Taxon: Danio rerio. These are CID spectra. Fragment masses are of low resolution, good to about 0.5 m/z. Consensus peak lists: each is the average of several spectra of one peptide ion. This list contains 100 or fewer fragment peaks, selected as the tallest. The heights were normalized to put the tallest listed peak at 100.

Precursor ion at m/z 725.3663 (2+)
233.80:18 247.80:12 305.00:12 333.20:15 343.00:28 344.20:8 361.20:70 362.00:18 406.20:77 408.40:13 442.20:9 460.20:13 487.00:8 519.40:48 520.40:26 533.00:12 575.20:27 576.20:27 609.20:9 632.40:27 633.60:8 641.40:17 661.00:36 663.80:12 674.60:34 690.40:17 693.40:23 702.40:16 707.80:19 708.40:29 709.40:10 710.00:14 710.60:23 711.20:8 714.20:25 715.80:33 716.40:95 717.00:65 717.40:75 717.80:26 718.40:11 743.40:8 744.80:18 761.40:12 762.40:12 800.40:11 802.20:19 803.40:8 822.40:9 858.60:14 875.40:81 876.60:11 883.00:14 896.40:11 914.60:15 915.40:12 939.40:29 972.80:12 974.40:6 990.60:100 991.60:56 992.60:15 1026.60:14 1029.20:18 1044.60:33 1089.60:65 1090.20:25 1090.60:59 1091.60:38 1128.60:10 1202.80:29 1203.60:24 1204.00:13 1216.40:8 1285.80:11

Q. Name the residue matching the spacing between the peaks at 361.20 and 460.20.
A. Gap 99.00: valine (V), residue mass 99.07.

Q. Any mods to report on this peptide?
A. Yes, modified as follows: carbamidomethylation on C1.

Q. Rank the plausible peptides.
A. C(+57.02)SLVDNEILTASK
Probability: 99%

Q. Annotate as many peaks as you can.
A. [(305.00, "y3"), (333.20, "a3"), (361.20, "b3"), (406.20, "y4"), (442.20, "b4-18"), (460.20, "b4"), (487.00, "y9-18^2"), (519.40, "y5"), (575.20, "b5"), (632.40, "y6"), (633.60, "y6+i"), (716.40, "parent-18^2"), (743.40, "y7-18"), (761.40, "y7"), (800.40, "b7-18"), (875.40, "y8"), (876.60, "y8+i"), (990.60, "y9"), (991.60, "y9+i"), (1026.60, "b9-18"), (1044.60, "b9"), (1089.60, "y10"), (1128.60, "b10-17"), (1202.80, "y11")]

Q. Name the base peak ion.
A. m/z 990.60 is y9: the last 9 residues (DNEILTASK), charge 1+.

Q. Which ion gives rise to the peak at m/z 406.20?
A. It is y4 at m/z 406.20: the last 4 residues (TASK), charge 1+.